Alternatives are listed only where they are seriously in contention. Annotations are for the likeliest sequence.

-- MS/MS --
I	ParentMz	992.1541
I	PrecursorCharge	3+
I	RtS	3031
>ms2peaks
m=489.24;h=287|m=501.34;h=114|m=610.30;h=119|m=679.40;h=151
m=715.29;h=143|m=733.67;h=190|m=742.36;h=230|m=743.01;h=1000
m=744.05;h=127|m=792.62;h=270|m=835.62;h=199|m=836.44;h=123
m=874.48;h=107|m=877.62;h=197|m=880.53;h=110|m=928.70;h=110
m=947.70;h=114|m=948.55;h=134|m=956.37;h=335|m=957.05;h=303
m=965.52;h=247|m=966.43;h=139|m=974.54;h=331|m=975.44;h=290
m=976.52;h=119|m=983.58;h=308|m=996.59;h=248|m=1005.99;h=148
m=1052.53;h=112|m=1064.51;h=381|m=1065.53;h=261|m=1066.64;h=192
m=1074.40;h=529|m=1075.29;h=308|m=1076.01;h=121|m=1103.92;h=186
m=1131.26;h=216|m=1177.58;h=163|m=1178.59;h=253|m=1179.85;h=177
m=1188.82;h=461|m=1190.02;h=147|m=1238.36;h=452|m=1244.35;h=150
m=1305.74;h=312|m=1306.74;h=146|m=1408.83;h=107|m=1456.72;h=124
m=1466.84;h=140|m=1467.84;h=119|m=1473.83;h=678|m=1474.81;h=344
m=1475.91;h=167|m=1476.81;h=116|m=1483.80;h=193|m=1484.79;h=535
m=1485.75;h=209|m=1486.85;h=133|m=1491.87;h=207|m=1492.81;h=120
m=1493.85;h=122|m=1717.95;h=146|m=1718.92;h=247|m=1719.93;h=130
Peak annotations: 489.24 y(5), 1483.80 y(14), 742.36 y(14)^2+, 835.62 y(16)^2+ +SV, 956.37 y(18)^2+ +IQ, 1005.99 y(19)^2+ +V, 1074.40 y(20)^2+ +H, 501.34 b(4), 715.29 b(6) +VD, 965.52 b(8) +IH, 1064.51 b(9) +V, 1177.58 b(10) +I, 1305.74 b(11) +Q, 1491.87 b(13) +SV, 966.43 b(8) iso1, 1065.53 b(9) iso1, 1306.74 b(11) iso1, 1492.81 b(13) iso1
Call: SSYYVDIHVIQSVPPSNVNRDDTGSPK
Certainty: 0.90
Precursor error: -2.1 ppm | Matched intensity: 28% | Cleavages seen: 9 of 26 | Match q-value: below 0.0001 | Protein: CRISPR-associated protein CasC (L860_05625, A0A9X5LUL6) | Residues: 2-28 | Taxon: Cutibacterium granulosum | Neutral mass: 2973.440 Da | Order not fixed by the main ion series: S1-Y4, V5-D6, S12-V13, P14-D22, T23-K27

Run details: In terms of species, the sample is from Cutibacterium granulosum DSM 20700. Enzyme: trypsin. MS2 spectra: CID, acquired on Orbitrap Fusion Lumos. Expect fragment mass errors of up to 0.5 m/z.